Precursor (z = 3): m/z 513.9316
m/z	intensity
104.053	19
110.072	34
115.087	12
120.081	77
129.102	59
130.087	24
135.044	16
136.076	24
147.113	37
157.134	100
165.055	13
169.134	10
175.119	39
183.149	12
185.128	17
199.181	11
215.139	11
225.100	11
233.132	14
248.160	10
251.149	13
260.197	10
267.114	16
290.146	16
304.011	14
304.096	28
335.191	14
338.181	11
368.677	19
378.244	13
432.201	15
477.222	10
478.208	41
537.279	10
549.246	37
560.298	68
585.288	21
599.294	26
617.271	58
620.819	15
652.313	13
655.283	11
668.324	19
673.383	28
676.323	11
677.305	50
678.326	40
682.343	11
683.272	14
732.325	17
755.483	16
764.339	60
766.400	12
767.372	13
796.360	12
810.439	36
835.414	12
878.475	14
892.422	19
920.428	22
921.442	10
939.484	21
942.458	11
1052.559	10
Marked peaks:
y1	147.113
y4	560.298
y5	673.383
y6	810.439
y7	939.484
y8	1052.559
y10++	620.819
y11++	678.326
b2	185.128
y1-H2O	129.102
y1-NH3	130.087
a2	157.134
int(DGM)	304.096
Imm-M	104.053
Imm-H	110.072
Proposed peptide: AIDGMLEHLPC[+57.0215]RK (prob. 0.99)
Modified residues: carbamidomethylation on C11 | Theoretical neutral mass: 1538.7698 Da | Error: +2.1 ppm | Intensity explained: 36% | Order not shown by the fragments: A1-I2, G4-M5, P10-R12

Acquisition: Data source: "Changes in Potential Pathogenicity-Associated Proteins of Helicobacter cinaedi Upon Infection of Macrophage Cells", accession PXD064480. The origin of the sample is Helicobacter cinaedi CCUG 18818 = ATCC BAA-847. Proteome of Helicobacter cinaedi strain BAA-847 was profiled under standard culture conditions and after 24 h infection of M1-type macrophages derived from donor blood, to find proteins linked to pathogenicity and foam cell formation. The sample: strain: ATCC BAA-847. Proteins were digested with trypsin. Recorded on Q Exactive HF.